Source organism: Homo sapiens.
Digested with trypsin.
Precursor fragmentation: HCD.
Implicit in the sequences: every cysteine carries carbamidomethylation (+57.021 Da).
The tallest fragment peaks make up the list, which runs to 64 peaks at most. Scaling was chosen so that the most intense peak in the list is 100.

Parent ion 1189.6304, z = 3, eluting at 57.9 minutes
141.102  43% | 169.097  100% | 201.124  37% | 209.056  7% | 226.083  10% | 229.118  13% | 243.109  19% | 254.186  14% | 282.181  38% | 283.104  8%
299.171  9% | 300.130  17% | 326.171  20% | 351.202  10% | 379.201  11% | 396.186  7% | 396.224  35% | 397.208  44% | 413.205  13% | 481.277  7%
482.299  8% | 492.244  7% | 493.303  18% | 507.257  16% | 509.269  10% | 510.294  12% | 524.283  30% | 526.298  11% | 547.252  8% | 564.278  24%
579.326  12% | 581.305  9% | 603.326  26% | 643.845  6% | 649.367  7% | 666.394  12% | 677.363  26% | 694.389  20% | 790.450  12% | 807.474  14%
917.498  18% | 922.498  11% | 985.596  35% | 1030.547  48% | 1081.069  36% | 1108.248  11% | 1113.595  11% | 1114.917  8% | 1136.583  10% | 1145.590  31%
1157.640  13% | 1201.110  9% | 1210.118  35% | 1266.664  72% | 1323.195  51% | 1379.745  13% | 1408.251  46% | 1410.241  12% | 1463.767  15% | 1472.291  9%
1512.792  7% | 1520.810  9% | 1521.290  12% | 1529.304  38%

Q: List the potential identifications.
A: DIPAINQGLILEETPESSFLIEGDIIRPSPFR - 99%

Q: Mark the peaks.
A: 141.102 is internal PA-28; 169.097 is internal PA; 201.124 is a2; 229.118 is b2; 243.109 is internal NQ; 282.181 is internal IPA; 299.171 is internal AIN; 300.130 is internal NQG; 326.171 is b3; 379.201 is b4-18; 396.224 is internal PAIN; 397.208 is b4; 482.299 is a5; 493.303 is y8^2; 510.294 is b5; 524.283 is internal PAINQ; 579.326 is y10^2; 581.305 is internal PAINQG; 603.326 is y5; 643.845 is y11^2; 917.498 is y16^2; 922.498 is b9; 985.596 is y8; 1030.547 is y18^2; 1081.069 is y19^2; 1113.595 is y30^3; 1136.583 is y20-18^2; 1145.590 is y20^2; 1157.640 is y10; 1201.110 is y21-18^2; 1210.118 is y21^2; 1266.664 is y22^2; 1323.195 is y23^2; 1379.745 is y24^2; 1408.251 is y25^2; 1463.767 is y26-17^2; 1472.291 is y26^2; 1529.304 is y27^2